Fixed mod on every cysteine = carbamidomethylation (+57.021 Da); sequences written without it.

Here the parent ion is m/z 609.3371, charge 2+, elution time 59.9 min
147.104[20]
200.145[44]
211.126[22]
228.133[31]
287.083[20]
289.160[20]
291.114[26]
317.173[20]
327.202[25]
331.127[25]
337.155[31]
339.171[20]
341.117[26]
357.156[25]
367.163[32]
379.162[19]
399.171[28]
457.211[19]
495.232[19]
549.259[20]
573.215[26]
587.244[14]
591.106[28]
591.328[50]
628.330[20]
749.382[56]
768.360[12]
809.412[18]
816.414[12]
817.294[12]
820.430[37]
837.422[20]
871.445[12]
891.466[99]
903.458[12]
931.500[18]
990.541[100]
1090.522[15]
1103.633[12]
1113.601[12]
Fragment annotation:
mz,ion
990.541,y10
891.466,y9
749.382,y7
820.430,y8
228.133,b2
327.202,b3
1103.633,y11
Sequences that fit:
- NIVAAGAEGFLR | probable
Elemental formula: C54H88N16O16; Calculated monoisotopic mass: 1216.6564 Da; Share of listed intensity explained: 33%; Cleavages seen: 5 of 11; Stretches of unproven order: G6-R12

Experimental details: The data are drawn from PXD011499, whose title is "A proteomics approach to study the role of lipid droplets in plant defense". The sample material stems from Arabidopsis thaliana. The sample: material: leaf lipid droplets. Peptides were produced with trypsin as the protease. The spectra were recorded on TripleTOF 5600.